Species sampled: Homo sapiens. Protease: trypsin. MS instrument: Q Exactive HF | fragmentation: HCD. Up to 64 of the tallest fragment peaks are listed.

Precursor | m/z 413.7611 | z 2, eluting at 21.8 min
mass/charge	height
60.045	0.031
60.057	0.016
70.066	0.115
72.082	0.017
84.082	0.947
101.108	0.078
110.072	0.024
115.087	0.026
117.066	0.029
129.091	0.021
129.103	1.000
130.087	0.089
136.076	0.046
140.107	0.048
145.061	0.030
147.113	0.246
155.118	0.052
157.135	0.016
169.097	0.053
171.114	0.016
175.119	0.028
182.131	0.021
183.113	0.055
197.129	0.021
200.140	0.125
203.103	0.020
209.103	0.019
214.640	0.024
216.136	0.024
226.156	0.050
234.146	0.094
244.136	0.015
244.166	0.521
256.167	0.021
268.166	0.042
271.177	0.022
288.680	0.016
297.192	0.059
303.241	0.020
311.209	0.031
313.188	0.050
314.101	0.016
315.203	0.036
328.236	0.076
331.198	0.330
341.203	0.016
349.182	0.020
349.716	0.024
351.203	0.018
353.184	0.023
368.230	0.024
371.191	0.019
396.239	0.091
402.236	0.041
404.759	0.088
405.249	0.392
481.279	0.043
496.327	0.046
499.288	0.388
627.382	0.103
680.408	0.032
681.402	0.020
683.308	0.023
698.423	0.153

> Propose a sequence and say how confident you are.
{"KAKPAPSK": "very high"}

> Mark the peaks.
60.045 = imm S, 70.066 = imm P, 84.082 = imm K-NH3, 101.108 = a1, 129.103 = y1-H2O, 130.087 = y1-NH3, 147.113 = y1, 169.097 = int(PA), 182.131 = b2-H2O, 183.113 = b2-NH3, 200.140 = b2, 216.136 = y2-H2O, 226.156 = int(KP), 234.146 = y2, 288.680 = b6-NH3²⁺, 297.192 = b6²⁺, 311.209 = b3-NH3, 313.188 = y3-H2O, 328.236 = b3, 331.198 = y3, 341.203 = y7-NH3²⁺, 349.716 = y7²⁺, 353.184 = int(PAPS), 368.230 = int(AKPA), 402.236 = y4, 404.759 = precursor-H2O²⁺, 405.249 = precursor-NH3²⁺, 481.279 = y5-H2O, 496.327 = b5, 499.288 = y5, 627.382 = y6, 680.408 = b7, 681.402 = y7-NH3, 698.423 = y7